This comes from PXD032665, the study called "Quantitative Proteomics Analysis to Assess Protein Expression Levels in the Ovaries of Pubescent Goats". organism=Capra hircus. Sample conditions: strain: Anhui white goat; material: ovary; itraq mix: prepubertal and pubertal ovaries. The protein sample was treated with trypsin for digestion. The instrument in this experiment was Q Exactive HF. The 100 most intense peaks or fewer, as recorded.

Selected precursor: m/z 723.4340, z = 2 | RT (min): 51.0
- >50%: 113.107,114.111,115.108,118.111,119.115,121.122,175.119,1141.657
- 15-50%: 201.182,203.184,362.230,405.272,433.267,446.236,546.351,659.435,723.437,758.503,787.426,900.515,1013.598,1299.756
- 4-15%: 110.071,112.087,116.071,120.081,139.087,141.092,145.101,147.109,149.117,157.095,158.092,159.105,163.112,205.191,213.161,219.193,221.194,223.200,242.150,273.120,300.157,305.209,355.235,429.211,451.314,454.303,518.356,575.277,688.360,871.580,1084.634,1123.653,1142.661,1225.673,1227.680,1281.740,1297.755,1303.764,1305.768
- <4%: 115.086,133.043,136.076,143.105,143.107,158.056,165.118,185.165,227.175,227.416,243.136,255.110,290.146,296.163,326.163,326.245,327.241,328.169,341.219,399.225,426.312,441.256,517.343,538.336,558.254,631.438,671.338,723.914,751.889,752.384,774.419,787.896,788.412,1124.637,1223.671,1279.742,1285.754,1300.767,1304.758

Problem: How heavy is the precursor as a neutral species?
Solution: 1444.853 Da = 2 × (m/z − 1.00728).

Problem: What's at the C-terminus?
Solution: Arginine, written R.

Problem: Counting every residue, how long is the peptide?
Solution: It has 11 residues.

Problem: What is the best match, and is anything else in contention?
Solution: [iTRAQ8plex]-GALIVLEGVDR
Confidence in the match: confident
Competing matches: -

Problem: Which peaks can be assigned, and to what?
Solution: y1 175.119, y2 290.146, y4 446.236, y5 575.277, y6 688.360, y7 787.426, y8 900.515, y9 1013.598, y10 1084.634, b1 362.230, b2 433.267, b3 546.351, b4 659.435, b5 758.503, b6 871.580, y1-NH3 158.092, y2-NH3 273.120, y4-NH3 429.211, y5-NH3 558.254, y6-NH3 671.338, a2 405.272, a3 518.356, a4 631.438, parent(2+) 723.437, internal-GV 157.095, internal-IV-CO 185.165, internal-IV 213.161, internal-LI 227.175, internal-LE 243.136, internal-LEG 300.157, internal-LIV 326.245, internal-VLEG 399.225, imm. R-NH3 112.087, whole tag 305.209, reporter 113.107, reporter 114.111, reporter 115.108, reporter 118.111, reporter 119.115, reporter 121.122

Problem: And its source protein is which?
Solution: Thymidylate kinase (A0A8C2QRV1), residues 22 to 32; the same sequence is also encoded elsewhere (other genes: 1).

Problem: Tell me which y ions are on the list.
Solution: y1, y2, y4, y5, y6, y7, y8, y9 and y10.